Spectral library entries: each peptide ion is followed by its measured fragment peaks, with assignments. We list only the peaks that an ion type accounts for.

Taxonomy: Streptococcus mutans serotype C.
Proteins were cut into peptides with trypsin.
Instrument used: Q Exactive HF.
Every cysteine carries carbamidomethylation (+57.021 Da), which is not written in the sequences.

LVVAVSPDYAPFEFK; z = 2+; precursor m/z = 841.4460
120.081	8	immonium F
129.102	8	y(1)-H2O
136.076	5	immonium Y
143.117	10	VA-CO internal
147.112	3	y(1)
171.112	28	VA internal
185.164	56	a(2)
187.107	3	VS internal
199.144	7	VV internal
213.086	7	PD internal
213.159	86	b(2)
217.132	5	PF-CO internal
245.128	8	PF internal
258.144	8	AVS internal
270.181	31	VVA internal
294.181	13	y(2)
300.118	3	SPD internal
312.227	48	b(3)
355.268	12	a(4)
357.213	3	VAVS internal
369.249	3	VVAV internal
374.170	22	PFE internal
376.151	7	PDY internal
383.264	42	b(4)
405.213	7	y(3)-H2O
423.224	2	y(3)
445.209	3	APFE internal
447.185	6	PDYA internal
521.237	12	PFEF internal
649.332	3	y(5)-H2O
667.343	100	y(5)
738.380	22	y(6)
901.440	18	y(7)
1016.467	7	y(8)
1113.520	47	y(9)
1200.553	37	y(10)
1299.616	12	y(11)
1370.656	12	y(12)
Conf.: 99%

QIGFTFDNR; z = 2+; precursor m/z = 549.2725
84.045	21	immonium Q-NH3
86.097	100	immonium L/I
87.055	10	immonium N
120.081	96	immonium F
175.119	11	y(1)
214.155	56	a(2)
224.139	21	b(2)-H2O
225.122	7	b(2)-NH3
272.134	9	y(2)-NH3
289.161	88	y(2)
299.169	6	b(3)
404.190	9	y(3)
540.268	7	parent-H2O++
551.254	33	y(4)
652.304	65	y(5)
791.362	9	b(7)-H2O
799.366	7	y(6)
856.397	94	y(7)
Conf.: 99%

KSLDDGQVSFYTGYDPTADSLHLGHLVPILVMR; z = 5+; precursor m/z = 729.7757
265.118	30	YT internal
279.097	9	YD internal
304.131	15	YTG-H2O internal
322.139	18	YTG internal
336.119	20	GYD internal
364.727	35	y(6)++
405.227	8	y(3)
437.166	25	TGYD internal
456.725	15	b(9)-H2O++
465.729	17	b(9)++
518.313	37	y(4)
631.392	8	y(5)
657.038	24	y(18)+++
692.912	14	y(12)++
726.339	15	b(7)-H2O
727.334	8	b(7)-NH3
744.349	73	b(7)
792.964	16	y(14)++
827.525	34	y(7)
843.425	45	b(8)
850.481	16	y(15)++
885.999	17	y(16)++
886.501	21	y(16)++ isotope
912.440	45	b(9)-H2O
930.451	33	b(9)
936.533	31	y(17)++
940.598	19	y(8)
976.052	9	y(18)-H2O++
985.053	100	y(18)++
1033.546	16	y(19)-H2O++
1059.502	21	b(10)-H2O
1077.502	51	b(10)
1134.679	51	y(10)
1152.609	9	y(21)++
1247.755	22	y(11)
Conf.: 99%